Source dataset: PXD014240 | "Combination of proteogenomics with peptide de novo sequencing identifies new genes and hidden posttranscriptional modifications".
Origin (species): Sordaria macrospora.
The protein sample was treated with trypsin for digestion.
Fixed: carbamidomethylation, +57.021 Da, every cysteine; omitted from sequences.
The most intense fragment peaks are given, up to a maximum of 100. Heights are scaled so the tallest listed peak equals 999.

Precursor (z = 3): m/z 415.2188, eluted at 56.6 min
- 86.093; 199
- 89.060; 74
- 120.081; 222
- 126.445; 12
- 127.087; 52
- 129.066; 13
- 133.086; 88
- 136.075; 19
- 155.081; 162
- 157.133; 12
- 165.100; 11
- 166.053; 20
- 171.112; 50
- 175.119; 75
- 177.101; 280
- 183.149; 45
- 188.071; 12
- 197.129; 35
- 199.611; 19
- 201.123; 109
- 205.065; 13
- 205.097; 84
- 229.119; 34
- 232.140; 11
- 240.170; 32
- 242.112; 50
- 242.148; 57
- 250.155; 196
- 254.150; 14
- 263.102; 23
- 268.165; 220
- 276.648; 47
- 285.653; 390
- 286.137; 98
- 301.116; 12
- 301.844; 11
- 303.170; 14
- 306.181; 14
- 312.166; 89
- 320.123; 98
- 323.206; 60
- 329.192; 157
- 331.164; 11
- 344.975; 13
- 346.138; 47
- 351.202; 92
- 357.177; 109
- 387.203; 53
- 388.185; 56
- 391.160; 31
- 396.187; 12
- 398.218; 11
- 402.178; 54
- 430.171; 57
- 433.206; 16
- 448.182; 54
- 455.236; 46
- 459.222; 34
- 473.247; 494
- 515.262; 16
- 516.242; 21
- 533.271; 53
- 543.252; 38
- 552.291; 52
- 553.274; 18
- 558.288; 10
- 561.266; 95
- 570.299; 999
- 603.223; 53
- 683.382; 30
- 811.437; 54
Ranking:
1) GFDIGAIPGSPGR	99%
Modified residues: none; Intensity explained: 75%; Cleavages seen: 9 of 12; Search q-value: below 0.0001; Organism: Sordaria macrospora; Residues whose order the peaks leave open: G1-F2, G5-A6, G9-S10
Peak assignments: 570.299 [y6], 473.247 [y5], 285.653 [y6++], 177.101 [a2], 120.081 [Imm-F], 268.165 [int(IPG)], 155.081 [int(PG)], 329.192 [y3], 357.177 [int(DIGA)], 201.123 [int(DI-CO)], 286.137 [int(DIG)], 320.123 [b3], 561.266 [b6], 312.166 [y3-NH3], 205.097 [b2], 175.119 [y1], 242.148 [int(IGA)], 811.437 [y9], 533.271 [a6], 127.087 [int(PG-CO)], 552.291 [y6-H2O], 242.112 [int(PGS)], 171.112 [int(IG)], 276.648 [y6-H2O++], 455.236 [y5-H2O], 543.252 [b6-H2O], 229.119 [int(DI)], 683.382 [y7], 263.102 [int(FD)], 199.611 [y4-H2O++], 553.274 [y6-NH3], 433.206 [b4], 129.066 [int(GA)], 396.187 [int(PGSPG)], 232.140 [y2], 165.100 [y3++], 398.218 [y4-H2O]